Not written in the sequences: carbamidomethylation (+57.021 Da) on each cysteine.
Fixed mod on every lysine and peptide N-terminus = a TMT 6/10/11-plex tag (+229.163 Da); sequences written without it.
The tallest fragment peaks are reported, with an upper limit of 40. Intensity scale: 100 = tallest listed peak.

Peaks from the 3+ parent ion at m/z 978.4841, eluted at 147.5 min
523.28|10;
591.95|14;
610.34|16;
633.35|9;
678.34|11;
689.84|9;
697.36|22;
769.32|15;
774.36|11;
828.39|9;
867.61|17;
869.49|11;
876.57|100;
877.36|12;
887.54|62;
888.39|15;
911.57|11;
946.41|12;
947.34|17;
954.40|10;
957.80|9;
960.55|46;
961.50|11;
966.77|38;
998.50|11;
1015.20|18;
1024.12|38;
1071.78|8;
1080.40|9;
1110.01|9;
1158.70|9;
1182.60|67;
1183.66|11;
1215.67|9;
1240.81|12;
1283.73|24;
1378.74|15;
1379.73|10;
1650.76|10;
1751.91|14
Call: WSLASLPSSGYGTNTPSSTLSSSSSSR
Confidence in the match: very high
PTMs: only the fixed ones
Chemical formula: C121[13C]4H198N33[15N]O47
Calculated monoisotopic mass: 2932.4253 Da
Mass error: +1.8 ppm
Share of listed intensity explained: 73%
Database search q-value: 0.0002
From protein: Microtubule-associated serine/threonine-protein kinase 3 (MAST3, O60307)
Organism: Homo sapiens
Interpreted peaks:
* 523.28 = y5+
* 591.95 = y12++
* 610.34 = y6+
* 633.35 = y13-H2O++
* 697.36 = y7+
* 769.32 = b13++ or y16-H2O++
* 774.36 = b5+
* 867.61 = b15-H2O++
* 869.49 = b6-H2O+
* 876.57 = b15++
* 887.54 = b6+
* 911.57 = y9+
* 998.50 = y10+
* 1015.20 = y21-H2O++
* 1024.12 = y21++
* 1080.40 = y22++
* 1110.01 = b20-H2O++
* 1158.70 = b9+
* 1182.60 = y12+
* 1183.66 = y12+ isotope
* 1215.67 = b10+
* 1240.81 = b23-H2O++
* 1283.73 = y13+
* 1378.74 = b11+
* 1379.73 = b11+ isotope
* 1650.76 = b14+
* 1751.91 = b15+

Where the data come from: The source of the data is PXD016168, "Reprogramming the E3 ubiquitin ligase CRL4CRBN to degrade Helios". Origin (species): Homo sapiens. Experimental condition: run type: fraction series; strain: Jurkat; material: cells; health: T-cell acute lymphoblastic leukemia cell line; time: 4 hours; tmt channels: vehicle (DMSO) x3, ALV1 1 µM, ALV2 1 µM; fraction: 7. Protease used: trypsin. How were the spectra acquired? On Orbitrap Fusion Lumos, using CID. Fragments were measured at unit resolution, so match them within 0.5 m/z.